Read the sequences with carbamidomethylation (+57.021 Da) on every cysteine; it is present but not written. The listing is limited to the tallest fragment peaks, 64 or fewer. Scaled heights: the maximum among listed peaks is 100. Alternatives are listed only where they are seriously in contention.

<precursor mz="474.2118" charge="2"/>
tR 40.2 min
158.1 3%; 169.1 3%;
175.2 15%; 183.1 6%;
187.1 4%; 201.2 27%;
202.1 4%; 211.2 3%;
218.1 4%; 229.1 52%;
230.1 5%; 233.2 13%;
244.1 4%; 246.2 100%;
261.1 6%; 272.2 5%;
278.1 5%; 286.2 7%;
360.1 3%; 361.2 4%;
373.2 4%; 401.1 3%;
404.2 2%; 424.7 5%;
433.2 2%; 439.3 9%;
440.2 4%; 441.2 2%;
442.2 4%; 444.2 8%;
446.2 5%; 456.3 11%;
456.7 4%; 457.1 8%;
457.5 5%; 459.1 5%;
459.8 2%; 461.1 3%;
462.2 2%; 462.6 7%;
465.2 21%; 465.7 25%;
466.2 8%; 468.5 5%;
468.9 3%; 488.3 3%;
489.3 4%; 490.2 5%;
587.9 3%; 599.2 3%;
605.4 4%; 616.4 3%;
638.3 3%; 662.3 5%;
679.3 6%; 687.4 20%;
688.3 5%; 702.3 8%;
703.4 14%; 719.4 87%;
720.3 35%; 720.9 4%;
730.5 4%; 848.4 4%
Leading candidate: VEGWDDAR
Conf.: 99%
Mods: none; Molecular formula: C40H58N12O15; Matched intensity: 56%; Bonds covered: 6 of 7; Measured neutral mass: 946.409 Da; Order not shown by the fragments: W4-D5
Fragment annotation: 175.2 is y1, 246.2 is y2, 361.2 is y3, 662.3 is y5, 719.4 is y6, 848.4 is y7, 229.1 is b2, 286.2 is b3, 158.1 is y1-NH3, 211.2 is b2-H2O, 201.2 is a2, 465.2 is p-H2O²⁺, 720.3 is y6 13C

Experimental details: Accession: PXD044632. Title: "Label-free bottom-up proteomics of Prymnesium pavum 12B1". The sample was prepared from Prymnesium parvum. Recorded for this sample: strain: 12B1; material: lyophilized cell pellet; extract: tryptic peptides (urea/SDS lysate). Proteolysis was carried out with trypsin. The fragmentation method was CID, and the measurements were made on Orbitrap Fusion. Fragment masses are of low resolution, good to about 0.5 m/z.